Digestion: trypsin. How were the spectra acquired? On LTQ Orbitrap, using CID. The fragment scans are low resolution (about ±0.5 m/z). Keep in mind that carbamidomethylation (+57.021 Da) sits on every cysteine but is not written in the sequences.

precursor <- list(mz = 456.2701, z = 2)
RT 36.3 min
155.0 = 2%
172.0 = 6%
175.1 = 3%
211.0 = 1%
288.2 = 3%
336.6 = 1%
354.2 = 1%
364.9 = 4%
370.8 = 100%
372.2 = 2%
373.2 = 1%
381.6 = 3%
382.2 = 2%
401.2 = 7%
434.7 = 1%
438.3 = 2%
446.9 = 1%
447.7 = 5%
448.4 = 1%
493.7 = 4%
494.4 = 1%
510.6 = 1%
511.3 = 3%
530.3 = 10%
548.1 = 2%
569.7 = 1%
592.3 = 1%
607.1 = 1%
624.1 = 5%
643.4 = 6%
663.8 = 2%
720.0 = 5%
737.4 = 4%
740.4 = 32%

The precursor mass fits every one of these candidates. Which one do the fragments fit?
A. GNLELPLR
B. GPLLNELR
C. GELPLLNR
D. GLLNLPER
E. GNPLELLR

Answer: E
Match counts for b and y ions: 7 for A, 6 for B, 3 for C, 5 for D and 12 for E.

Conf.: very high
Ions assigned:
175.1,y1
288.2,y2
401.2,y3
530.3,y4
643.4,y5
740.4,y6
370.8,y6++
172.0,b2
382.2,b4
511.3,b5
737.4,b7